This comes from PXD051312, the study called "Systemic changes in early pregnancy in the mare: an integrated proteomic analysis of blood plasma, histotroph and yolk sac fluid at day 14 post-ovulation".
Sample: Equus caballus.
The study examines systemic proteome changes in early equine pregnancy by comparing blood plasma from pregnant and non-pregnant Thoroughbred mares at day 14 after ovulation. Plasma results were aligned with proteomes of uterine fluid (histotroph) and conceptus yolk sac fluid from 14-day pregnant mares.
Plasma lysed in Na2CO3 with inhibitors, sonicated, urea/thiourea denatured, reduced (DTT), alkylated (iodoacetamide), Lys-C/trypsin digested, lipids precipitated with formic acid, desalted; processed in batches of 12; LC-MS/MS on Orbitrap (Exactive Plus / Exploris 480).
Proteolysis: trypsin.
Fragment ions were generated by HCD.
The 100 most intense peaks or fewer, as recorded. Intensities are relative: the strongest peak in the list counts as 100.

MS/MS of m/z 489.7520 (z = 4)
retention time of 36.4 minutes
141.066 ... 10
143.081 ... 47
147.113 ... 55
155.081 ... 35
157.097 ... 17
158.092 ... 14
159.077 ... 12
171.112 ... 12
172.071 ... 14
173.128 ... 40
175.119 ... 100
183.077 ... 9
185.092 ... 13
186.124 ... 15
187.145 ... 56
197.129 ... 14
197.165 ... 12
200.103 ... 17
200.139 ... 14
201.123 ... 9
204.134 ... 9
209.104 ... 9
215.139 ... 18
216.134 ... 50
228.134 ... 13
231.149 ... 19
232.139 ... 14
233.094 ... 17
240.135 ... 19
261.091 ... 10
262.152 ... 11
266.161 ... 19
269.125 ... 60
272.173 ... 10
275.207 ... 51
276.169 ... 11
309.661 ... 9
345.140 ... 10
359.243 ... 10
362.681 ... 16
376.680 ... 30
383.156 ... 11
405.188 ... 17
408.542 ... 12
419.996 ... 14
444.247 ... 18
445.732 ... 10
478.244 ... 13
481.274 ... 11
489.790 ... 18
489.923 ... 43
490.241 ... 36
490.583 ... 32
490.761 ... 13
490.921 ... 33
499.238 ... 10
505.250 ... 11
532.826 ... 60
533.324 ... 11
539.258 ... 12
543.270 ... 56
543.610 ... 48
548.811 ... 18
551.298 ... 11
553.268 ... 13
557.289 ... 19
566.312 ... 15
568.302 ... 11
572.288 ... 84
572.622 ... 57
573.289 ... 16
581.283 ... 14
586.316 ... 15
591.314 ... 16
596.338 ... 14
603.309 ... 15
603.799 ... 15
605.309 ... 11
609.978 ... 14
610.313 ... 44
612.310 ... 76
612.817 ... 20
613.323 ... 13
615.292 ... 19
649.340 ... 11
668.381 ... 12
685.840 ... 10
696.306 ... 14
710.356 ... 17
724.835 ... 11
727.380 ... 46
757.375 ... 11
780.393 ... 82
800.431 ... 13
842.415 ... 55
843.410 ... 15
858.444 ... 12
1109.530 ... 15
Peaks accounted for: b2+ 143.081; y1+ 147.113; internal PGN 269.125; y2+ 275.207; b4+ 345.140; y11+++ 408.542; internal DSKI 444.247; y8++ 478.244; b6-H2O+ 568.302; b6+ 586.316; y11-H2O++ 603.309; y11-NH3++ 603.799; y16+++ 605.309; y11++ 612.310; y11++ M+1 612.817; y11++ M+2 613.323; y12++ 685.840; y6-NH3+ 710.356; y6+ 727.380; y7+ 842.415; y10-NH3+ 1109.530
Plausible peptides:
#1 AADSKIFPGNLDNNSHKK (99%)
Modified residues: none; Elemental formula: C84H134N26O28; Theoretical neutral mass: 1954.9861 Da; Explained intensity: 26%; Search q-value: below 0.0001; Measured neutral mass: 1954.979 Da; Residues whose order the peaks leave open: D3-S4, K5-I6, P8-N10, N13-H16